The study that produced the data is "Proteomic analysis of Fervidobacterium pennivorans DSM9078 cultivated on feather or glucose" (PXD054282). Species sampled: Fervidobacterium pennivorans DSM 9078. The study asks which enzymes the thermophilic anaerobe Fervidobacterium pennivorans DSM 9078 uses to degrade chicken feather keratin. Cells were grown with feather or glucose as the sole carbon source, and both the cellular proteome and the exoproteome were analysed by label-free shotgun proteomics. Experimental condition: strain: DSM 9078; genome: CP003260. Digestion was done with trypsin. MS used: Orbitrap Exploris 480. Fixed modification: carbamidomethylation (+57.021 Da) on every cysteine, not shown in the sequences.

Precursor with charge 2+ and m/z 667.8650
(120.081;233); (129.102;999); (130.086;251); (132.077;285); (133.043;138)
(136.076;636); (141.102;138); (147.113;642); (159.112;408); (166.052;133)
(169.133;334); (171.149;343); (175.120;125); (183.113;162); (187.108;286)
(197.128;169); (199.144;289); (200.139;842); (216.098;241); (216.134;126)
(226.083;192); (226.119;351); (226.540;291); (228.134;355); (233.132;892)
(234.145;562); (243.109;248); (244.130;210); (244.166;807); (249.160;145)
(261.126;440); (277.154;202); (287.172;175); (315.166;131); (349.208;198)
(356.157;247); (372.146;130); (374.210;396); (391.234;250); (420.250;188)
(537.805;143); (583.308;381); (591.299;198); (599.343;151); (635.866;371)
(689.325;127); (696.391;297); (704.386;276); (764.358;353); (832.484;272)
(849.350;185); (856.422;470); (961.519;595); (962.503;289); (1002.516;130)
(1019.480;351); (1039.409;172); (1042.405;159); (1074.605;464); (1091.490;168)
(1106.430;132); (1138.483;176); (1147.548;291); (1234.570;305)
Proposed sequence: M[+15.9949]LIEKIEEVSK
Probability correct: 99%
Mods: oxidation on M1
Calculated mass: 1333.7163 Da
Cleavages seen: 8 of 10
Protein: Methyl-accepting chemotaxis protein (Ferpe_0367, H9UAG4)
Organism: Fervidobacterium pennivorans
Order not shown by the fragments: M1-L2
Ions assigned: 129.102 y1-H2O, 233.132 a2, 147.113 y1, 961.519 y8, 234.145 y2, 1074.605 y9, 261.126 b2, 374.210 b3, 635.866 p-CH4SO(2+), 704.386 y6, 832.484 y7, 130.086 y1-NH3, 591.299 y5, 197.128 b2-CH4SO, 537.805 y9(2+), 1002.516 b8, 216.134 y2-H2O
Probably co-isolated: VSGAYCIYATTK (2+), giving 187.108 b2, 244.130 b3, 315.166 b4, 349.208 y3, 583.308 y5, 696.391 y6, 856.422 y7, 1019.480 y8, 1147.548 y10, 1234.570 y11